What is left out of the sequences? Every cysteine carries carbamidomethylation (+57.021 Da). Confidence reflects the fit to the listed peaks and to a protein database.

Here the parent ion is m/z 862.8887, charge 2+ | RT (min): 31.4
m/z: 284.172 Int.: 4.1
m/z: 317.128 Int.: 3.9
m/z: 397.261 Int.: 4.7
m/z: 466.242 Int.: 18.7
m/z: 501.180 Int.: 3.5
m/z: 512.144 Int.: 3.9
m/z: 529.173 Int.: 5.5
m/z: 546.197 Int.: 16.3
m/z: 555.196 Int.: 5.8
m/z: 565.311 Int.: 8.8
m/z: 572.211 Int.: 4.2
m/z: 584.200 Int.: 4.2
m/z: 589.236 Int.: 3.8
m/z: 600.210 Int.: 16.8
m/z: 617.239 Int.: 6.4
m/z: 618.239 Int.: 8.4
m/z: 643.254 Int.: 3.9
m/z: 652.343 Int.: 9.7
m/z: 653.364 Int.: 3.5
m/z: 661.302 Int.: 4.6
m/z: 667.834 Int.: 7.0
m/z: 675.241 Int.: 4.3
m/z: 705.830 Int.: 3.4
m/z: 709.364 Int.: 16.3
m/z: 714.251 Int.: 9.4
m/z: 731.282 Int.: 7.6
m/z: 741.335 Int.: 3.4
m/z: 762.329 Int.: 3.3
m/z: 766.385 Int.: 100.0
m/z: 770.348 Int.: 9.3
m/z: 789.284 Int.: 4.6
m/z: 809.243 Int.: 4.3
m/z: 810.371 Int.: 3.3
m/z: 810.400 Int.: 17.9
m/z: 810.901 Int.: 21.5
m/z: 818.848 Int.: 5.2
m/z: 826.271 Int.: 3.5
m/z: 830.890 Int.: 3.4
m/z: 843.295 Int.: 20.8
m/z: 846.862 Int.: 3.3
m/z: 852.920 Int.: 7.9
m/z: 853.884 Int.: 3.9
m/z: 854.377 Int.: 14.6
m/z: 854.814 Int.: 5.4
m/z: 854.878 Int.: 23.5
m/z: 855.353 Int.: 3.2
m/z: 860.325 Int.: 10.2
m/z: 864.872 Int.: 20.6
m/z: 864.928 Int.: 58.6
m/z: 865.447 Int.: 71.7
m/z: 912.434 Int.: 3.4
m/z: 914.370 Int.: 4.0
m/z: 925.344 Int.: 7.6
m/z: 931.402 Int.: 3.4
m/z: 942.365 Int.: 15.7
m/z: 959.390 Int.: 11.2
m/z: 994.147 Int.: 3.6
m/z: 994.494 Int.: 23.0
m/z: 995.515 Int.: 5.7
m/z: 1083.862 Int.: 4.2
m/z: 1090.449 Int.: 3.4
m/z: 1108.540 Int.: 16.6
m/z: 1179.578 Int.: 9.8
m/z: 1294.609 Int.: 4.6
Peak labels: 317.128 (b3), 466.242 (y3), 529.173 (b5-NH3), 546.197 (b5), 565.311 (y4), 600.210 (b6-NH3), 617.239 (b6), 652.343 (y5), 709.364 (y6), 714.251 (b7-NH3), 731.282 (b7), 766.385 (y7), 770.348 (y14²⁺), 843.295 (b8-NH3), 853.884 (precursor-H2O²⁺), 854.377 (precursor-NH3²⁺), 854.878 (precursor-NH3²⁺ 13C), 860.325 (b8), 865.447 (y8), 931.402 (a9), 942.365 (b9-NH3), 959.390 (b9), 994.494 (y9), 1108.540 (y10), 1179.578 (y11), 1294.609 (y12)
Best match: ANMNDANEVGGSVYQR, probability 99%
Chemical formula: C69H109N23O27S
Theoretical neutral mass: 1723.7584 Da
Error: +2.6 ppm
Intensity explained: 63%
Bond coverage: 12 of 15
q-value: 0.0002
Measured neutral mass: 1723.763 Da
Peptide ends: one end was not made by the enzyme

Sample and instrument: The sample was prepared from Adineta vaga. Conditions of this sample: material: whole animal soluble protein extract. The peptides result from digestion with trypsin. Data acquired on timsTOF Pro.